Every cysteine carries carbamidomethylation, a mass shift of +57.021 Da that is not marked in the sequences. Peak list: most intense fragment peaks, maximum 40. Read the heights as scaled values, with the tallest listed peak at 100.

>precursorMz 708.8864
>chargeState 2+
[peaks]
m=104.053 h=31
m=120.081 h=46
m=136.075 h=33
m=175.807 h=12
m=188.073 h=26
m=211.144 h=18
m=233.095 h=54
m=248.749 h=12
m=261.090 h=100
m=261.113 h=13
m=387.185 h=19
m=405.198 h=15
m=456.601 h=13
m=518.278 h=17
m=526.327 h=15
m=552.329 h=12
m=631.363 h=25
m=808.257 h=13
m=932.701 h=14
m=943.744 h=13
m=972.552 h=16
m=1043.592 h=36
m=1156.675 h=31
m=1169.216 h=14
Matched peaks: 405.198 y3 +EEK | 518.278 y4 +L | 631.363 y5 +L | 972.552 y8 +DIL | 1043.592 y9 +A | 1156.675 y10 +L | 261.090 b2 +ME | 387.185 y3-H2O | 233.095 a2 | 104.053 imm. M
Top candidate: MELADILLLEEK
Assignment confidence: 0.99
Modified residues: none; Chemical formula: C63H109N13O21S; Monoisotopic mass: 1415.7582 Da; Error: +0.1 ppm; Share of listed intensity explained: 57%; Bond coverage: 6 of 11; Observed mass: 1415.758 Da; Residues whose order the peaks leave open: M1-E2, D5-L7, E10-K12

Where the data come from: The sample was obtained from Flavobacterium johnsoniae. Protease: trypsin. MS/MS acquired on Q Exactive Plus. These are deconvoluted peaks, so an ion of higher charge, the precursor included, can appear at its 1+ m/z.